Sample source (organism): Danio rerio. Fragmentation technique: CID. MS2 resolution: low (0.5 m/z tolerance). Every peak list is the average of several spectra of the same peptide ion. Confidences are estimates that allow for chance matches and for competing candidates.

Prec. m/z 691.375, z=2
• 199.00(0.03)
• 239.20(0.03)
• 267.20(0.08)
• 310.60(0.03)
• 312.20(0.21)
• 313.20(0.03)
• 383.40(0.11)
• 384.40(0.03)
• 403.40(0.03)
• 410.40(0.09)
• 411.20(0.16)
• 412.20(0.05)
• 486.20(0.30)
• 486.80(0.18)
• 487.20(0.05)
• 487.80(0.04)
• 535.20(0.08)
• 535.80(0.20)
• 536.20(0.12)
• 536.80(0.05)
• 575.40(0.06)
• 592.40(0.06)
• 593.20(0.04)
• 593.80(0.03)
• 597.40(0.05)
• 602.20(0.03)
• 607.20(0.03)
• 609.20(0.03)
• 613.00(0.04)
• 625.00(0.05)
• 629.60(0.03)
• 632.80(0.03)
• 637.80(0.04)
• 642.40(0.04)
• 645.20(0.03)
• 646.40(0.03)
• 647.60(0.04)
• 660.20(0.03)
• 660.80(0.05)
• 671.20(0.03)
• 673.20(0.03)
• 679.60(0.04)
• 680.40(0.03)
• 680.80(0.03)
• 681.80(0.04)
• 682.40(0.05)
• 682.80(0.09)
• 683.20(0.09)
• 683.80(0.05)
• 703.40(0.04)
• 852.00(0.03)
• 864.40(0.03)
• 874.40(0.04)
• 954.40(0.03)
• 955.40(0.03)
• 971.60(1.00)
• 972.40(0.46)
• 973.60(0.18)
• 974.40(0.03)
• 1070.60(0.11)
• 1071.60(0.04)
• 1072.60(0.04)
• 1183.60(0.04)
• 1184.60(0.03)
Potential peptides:
#1 VVIVPGNGAGDVER	near certain, 99%
Modified residues: none; Calculated monoisotopic mass: 1380.7361 Da; Cleavages seen: 7 of 13
Explained peaks: {"312.20": "b(3)", "383.40": "a(4)", "403.40": "y(3)", "411.20": "b(4)", "412.20": "b(4) isotope", "486.20": "y(10)^2+", "535.80": "y(11)^2+", "575.40": "y(5)", "592.40": "y(12)^2+", "679.60": "b(7)", "703.40": "y(7)", "874.40": "y(9)", "954.40": "y(10)-NH3", "971.60": "y(10)", "972.40": "y(10) isotope", "1070.60": "y(11)", "1071.60": "y(11) isotope", "1183.60": "y(12)", "1184.60": "y(12) isotope"}